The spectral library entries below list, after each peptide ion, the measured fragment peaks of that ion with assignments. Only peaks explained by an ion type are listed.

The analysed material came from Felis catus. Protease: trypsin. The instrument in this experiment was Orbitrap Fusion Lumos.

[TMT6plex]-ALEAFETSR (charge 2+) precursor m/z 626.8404
102.054/12.7 = imm. E|112.086/13.5 = imm. R-NH3|120.080/31.5 = imm. F|158.091/27.9 = y1-NH3|175.118/66.2 = y1|
230.169/73.9 = whole tag|245.123/20.2 = y2-NH3|262.149/9.2 = y2|273.211/29.0 = a1|277.117/12.1 = internal-FE|
301.206/56.8 = b1|346.171/13.1 = y3-NH3|363.197/61.8 = y3|386.294/9.5 = a2|414.290/27.4 = b2|
515.336/14.4 = a3|543.331/72.4 = b3|596.359/10.8 = b4-H2O|614.368/100.0 = b4|617.833/36.3 = precursor-H2O^2|
639.307/19.3 = y5|710.343/52.1 = y6|733.441/14.2 = a5|761.436/70.4 = b5|839.386/38.8 = y7|
890.477/78.5 = b6|952.467/56.6 = y8|991.526/20.8 = b7
Confidence: 99%

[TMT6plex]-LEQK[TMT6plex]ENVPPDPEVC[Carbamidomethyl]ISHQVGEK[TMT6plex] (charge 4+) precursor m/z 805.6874
110.071/16.8 = imm. H|133.042/5.7 = imm. C(cam)|230.170/30.5 = whole tag|310.139/26.1 = internal-PPD|376.275/16.8 = y1|
463.763/9.4 = y6^2|472.298/9.1 = b2|479.310/9.5 = b4^2|536.235/10.1 = internal-PPDPE|543.832/10.4 = b5^2|
562.341/45.6 = y3|600.854/58.0 = b6^2|650.388/100.0 = b7^2|661.409/49.0 = y4|698.913/22.6 = b8^2|
789.465/37.7 = y5|797.908/12.9 = y12-NH3^2|801.432/13.5 = precursor-NH3^4|918.002/36.6 = b12^2|926.521/18.6 = y6|
960.988/49.3 = y15^2|967.536/18.5 = b13^2|1013.555/30.6 = y7|1200.691/20.1 = b6|1271.766/13.5 = a7|
1299.766/22.4 = b7
Confidence: 99%

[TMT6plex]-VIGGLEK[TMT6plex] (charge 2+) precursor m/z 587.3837
102.055/2.9 = imm. E|230.170/100.0 = whole tag|301.243/37.0 = a1|329.238/73.9 = b1|376.275/41.0 = y1|
414.329/8.8 = a2|442.322/22.3 = b2|488.290/10.0 = y2-NH3|499.345/9.2 = b3|505.318/16.8 = y2|
556.365/9.8 = b4|578.377/8.2 = precursor-H2O^2|618.401/9.7 = y3|669.448/14.8 = b5|675.425/17.3 = y4|
732.445/69.3 = y5|798.494/17.1 = b6|845.529/78.9 = y6
Confidence: 99%